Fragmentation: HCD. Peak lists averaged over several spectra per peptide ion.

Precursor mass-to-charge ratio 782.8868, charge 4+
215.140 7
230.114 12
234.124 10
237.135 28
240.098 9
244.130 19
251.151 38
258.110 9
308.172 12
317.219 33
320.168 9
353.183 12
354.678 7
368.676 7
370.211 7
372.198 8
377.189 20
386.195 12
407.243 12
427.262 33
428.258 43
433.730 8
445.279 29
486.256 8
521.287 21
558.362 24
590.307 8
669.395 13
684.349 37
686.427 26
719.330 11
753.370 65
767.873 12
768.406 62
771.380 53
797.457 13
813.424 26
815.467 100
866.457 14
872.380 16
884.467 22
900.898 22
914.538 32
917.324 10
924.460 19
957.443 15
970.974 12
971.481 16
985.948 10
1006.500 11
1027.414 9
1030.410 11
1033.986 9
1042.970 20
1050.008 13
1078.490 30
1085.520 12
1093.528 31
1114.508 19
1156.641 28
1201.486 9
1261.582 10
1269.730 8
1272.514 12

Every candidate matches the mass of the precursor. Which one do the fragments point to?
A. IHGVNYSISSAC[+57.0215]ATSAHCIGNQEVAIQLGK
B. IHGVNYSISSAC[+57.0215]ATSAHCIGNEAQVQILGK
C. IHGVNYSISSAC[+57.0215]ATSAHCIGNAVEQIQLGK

C
In terms of matched b and y ions, the counts are 16 for A, 15 for B and 18 for C.

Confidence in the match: very strong
Fragment annotation:
y7: 815.467
b7-H2O: 753.370
b7: 771.380
y4-NH3: 428.258
b2: 251.151
b6: 684.349
y4-H2O: 427.262
y3: 317.219
y8: 914.538
y4: 445.279
y11: 1156.641
y6: 686.427
y5: 558.362
b8: 884.467
b5: 521.287
b7-H2O^2+: 377.189
b8-H2O: 866.457
y7-H2O: 797.457
y6-NH3: 669.395
b7^2+: 386.195
int. EQ-CO: 230.114
b4: 407.243
b3: 308.172
int. EQ: 258.110
int. EQ-H2O: 240.098
y17^3+: 590.307
y12: 1269.730
b8-H2O^2+: 433.730
b9^2+: 486.256
int. QIQ: 370.211